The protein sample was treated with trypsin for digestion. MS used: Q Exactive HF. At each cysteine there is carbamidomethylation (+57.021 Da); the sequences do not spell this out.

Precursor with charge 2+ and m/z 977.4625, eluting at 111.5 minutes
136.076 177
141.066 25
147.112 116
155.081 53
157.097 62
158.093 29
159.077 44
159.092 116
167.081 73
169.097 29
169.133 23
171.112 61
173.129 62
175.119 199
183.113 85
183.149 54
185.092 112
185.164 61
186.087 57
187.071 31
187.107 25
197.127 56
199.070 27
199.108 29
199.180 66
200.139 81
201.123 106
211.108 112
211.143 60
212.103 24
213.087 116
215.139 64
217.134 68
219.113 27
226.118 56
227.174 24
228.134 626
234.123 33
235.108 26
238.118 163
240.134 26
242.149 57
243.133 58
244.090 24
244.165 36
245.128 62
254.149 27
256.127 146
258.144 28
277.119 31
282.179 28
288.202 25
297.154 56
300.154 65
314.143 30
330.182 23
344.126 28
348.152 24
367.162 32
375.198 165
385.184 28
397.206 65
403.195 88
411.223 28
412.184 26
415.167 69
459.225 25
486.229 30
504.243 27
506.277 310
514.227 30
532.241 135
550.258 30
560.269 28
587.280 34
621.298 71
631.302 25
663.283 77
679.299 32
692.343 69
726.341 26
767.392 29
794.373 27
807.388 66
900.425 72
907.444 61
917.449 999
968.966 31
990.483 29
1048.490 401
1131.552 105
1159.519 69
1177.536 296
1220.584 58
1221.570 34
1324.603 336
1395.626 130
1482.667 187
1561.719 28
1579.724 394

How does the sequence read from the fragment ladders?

Charge 2+ and m/z 977.4625 put the neutral mass of the precursor at 1952.910 Da.

Starting from water plus a proton (19.018), the y series reads from the C-terminus:
y1 175.119: +156.101 = R
y2 288.202: +113.083 = L/I
y4 506.277: +218.075 = a gap, perhaps A + M(+15.99), or M + S
y5 621.298: +115.021 = D
y6 692.343: +71.045 = A
y8 917.449: +225.106 = a gap, perhaps P + Q
y9 1048.490: +131.041 = M
y10 1177.536: +129.046 = E
y11 1324.603: +147.067 = F
y12 1395.626: +71.023 = A
y13 1482.667: +87.041 = S
y14 1579.724: +97.057 = P
MH+ minus the last y ion: 374.19 = an unread stretch

b ions, from the N-terminus, starting at a proton (1.007):
b2 228.134: +227.127 = a gap, perhaps A + R, or L/I + N, or Q + V
b3 375.198: +147.064 = F

Sequence with mass gaps: {227.127}FPSAFEM{225.106}AD{218.075}LR. L stands for leucine or isoleucine, which have the same mass.

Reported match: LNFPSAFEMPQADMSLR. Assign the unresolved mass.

227.127: LN, 227.127 by calculation
225.106: PQ, 225.111 by calculation
218.075: MS, 218.073 by calculation
Its calculated mass is 1952.912 Da, and the precursor gives 1952.910.

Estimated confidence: 99%
Marked peaks:
y1 175.12
y2 288.20
y4 506.28
y5 621.30
y6 692.34
y8 917.45
y8 2+ 459.23
y9 1048.49
y10 1177.54
y11 1324.60
y12 1395.63
y13 1482.67
y14 1579.72
b2 228.13
b3 375.20
y1-NH3 158.09
y8-NH3 900.43
y10-H2O 1159.52
y14-H2O 1561.72
b2-NH3 211.11
a2 200.14
int SA-H2O 141.07
int PS-CO 157.10
int SA 159.08
int PS-H2O 167.08
int SL-CO 173.13
int SL-H2O 183.11
int PS 185.09
int AD 187.07
int SL 201.12
int FP-CO 217.13
int AF 219.11
int PQ 226.12
int PSA-H2O 238.12
int FP 245.13
int PSA 256.13
int FE 277.12
int PQA 297.15
int AFE 348.15
int FPSA 403.20
int PQAD 412.18
int PSAFE 532.24
int PSAFEM 663.28